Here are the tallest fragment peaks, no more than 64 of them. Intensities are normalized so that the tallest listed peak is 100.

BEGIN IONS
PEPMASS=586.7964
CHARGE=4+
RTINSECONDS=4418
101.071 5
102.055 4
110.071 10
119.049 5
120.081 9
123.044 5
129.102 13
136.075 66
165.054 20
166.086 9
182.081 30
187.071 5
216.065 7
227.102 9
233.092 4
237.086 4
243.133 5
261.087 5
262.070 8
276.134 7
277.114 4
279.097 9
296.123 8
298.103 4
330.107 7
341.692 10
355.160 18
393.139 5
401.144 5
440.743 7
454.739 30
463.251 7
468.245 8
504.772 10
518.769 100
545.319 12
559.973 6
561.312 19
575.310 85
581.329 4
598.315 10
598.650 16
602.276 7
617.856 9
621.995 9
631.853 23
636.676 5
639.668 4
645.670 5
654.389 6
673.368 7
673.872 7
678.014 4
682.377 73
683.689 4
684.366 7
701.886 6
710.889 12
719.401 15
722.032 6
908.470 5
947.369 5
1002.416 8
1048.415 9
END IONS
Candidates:
#1 RQLFHPEQLITGKEDAANNY, 70%
#2 RQIFHPEQLITGKEDAANNY, 30%
The I/L forms fit the peaks equally well.
Observed mass: 2343.156 Da
Matched peaks (first sequence): 101.071 is immonium Q; 102.055 is immonium E; 110.071 is immonium H; 120.081 is immonium F; 136.075 is immonium Y; 182.081 is y1; 187.071 is int DA; 227.102 is int PE; 279.097 is y2-NH3; 296.123 is y2; 341.692 is b5²⁺; 355.160 is int PEQ; 393.139 is y3-NH3; 454.739 is b7²⁺; 468.245 is int PEQL; 518.769 is b8²⁺; 545.319 is b4; 559.973 is b14³⁺; 575.310 is b9²⁺; 581.329 is int PEQLI; 598.315 is b15³⁺; 598.650 is b15³⁺ 13C; 621.995 is b16³⁺; 631.853 is b10²⁺; 645.670 is b17³⁺; 673.368 is b11-H2O²⁺; 673.872 is b11-H2O²⁺ 13C; 682.377 is b5; 683.689 is b18³⁺; 701.886 is b12-H2O²⁺; 710.889 is b12²⁺; 908.470 is b7

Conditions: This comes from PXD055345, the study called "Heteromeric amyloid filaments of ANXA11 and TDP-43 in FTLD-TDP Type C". The biological source of the sample is Homo sapiens. Sample details: material: prefrontal cortex, sarkosyl-insoluble filament extract; clinical group: FTLD-TDP type C; extract: sarkosyl-insoluble, chymotrypsin digest; fraction: 1. Digestion enzyme: chymotrypsin. The spectra come from Q Exactive Plus, and fragmentation was by HCD.